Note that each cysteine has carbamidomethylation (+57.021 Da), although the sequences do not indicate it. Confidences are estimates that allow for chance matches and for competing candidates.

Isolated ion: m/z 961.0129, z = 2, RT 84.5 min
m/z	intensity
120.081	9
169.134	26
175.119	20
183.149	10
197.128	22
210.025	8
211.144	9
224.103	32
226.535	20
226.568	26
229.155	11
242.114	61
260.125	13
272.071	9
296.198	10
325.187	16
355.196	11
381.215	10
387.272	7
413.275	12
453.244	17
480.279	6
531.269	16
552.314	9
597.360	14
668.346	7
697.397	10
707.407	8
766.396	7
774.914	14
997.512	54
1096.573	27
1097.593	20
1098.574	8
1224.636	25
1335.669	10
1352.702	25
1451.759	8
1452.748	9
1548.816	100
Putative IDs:
#1 GTTLPVQQVGNEFYVIR (99%)
Explained intensity: 71%
Order not fixed by the main ion series: G1-T3, G10-E12, F13-Y14, V15-I16
Ion assignments:
F immonium	120.081
internal PV-CO	169.134
y(1)+	175.119
internal LP-CO	183.149
internal PV	197.128
internal LP	211.144
b(3)-H2O+	242.114
b(3)+	260.125
internal PVQ	325.187
b(4)-H2O+	355.196
y(3)+	387.272
internal PVQQ	453.244
internal PVQQV	552.314
y(11)-NH3++	668.346
b(7)+	697.397
y(13)-NH3++	766.396
y(13)++	774.914
y(8)+	997.512
y(9)+	1096.573
b(12)+	1224.636
y(11)-NH3+	1335.669
y(11)+	1352.702
y(12)+	1451.759
y(13)+	1548.816

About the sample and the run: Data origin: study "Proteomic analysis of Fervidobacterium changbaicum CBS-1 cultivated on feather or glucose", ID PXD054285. The sample is from Fervidobacterium changbaicum. Experimental condition: strain: CBS-1; genome: CP026721. Enzymatic digestion was performed using trypsin. Spectrometer: Orbitrap Exploris 480.